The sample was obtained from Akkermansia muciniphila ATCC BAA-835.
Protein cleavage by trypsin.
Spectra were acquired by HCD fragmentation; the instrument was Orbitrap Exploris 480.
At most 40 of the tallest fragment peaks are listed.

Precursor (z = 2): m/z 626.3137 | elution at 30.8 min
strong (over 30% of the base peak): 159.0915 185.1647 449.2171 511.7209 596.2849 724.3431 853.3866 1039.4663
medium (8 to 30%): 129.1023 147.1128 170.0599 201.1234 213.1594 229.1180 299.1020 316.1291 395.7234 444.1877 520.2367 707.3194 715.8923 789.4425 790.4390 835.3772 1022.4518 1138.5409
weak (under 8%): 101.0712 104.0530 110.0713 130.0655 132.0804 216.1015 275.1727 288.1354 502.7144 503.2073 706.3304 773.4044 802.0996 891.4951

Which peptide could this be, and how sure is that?
LVWEQFC(pam)QK
Conf.: 90%

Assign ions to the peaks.
101.0712 imm Q | 129.1023 y1-H2O | 147.1128 y1 | 159.0915 imm W | 185.1647 a2 | 213.1594 b2 | 275.1727 y2 | 288.1354 int(WE-CO) | 316.1291 int(WE) | 444.1877 int(WEQ) | 449.2171 y3 | 511.7209 y7-NH3++ | 520.2367 y7++ | 596.2849 y4 | 707.3194 y5-NH3 | 724.3431 y5 | 835.3772 y6-H2O | 853.3866 y6 | 1039.4663 y7 | 1138.5409 y8

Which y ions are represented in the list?
y1, y2, y3, y4, y5, y6, y7 and y8.

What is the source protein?
Thioredoxin domain (Amuc_1841, B2UN47), residues 220 to 228.